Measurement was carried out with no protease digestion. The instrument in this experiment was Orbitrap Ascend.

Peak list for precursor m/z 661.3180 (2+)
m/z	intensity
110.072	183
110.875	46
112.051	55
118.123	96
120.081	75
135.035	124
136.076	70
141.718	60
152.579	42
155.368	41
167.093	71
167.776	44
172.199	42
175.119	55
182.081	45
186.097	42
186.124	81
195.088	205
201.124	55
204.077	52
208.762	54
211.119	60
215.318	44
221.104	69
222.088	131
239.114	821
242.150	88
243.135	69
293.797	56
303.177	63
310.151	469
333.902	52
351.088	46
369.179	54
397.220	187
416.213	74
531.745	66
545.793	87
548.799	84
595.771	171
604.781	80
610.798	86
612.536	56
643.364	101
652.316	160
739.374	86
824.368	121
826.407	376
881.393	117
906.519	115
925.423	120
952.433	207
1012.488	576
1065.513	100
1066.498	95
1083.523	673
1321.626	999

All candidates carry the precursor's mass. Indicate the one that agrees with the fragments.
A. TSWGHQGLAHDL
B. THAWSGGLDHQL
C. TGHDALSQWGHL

B, i.e. THAWSGGLDHQL.

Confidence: very high
Peak annotations: imm(H) = 110.072, a2 = 211.119, b2-H2O = 221.104, b2 = 239.114, y2-H2O = 242.150, y2-NH3 = 243.135, b3 = 310.151, y3 = 397.220, b10^2+ = 531.745, b11^2+ = 595.771, y11^2+ = 610.798, precursor-H2O^2+ = 652.316, y7 = 739.374, y8 = 826.407, b9 = 925.423, y9 = 1012.488, y10-H2O = 1065.513, y10-NH3 = 1066.498, y10 = 1083.523, precursor = 1321.626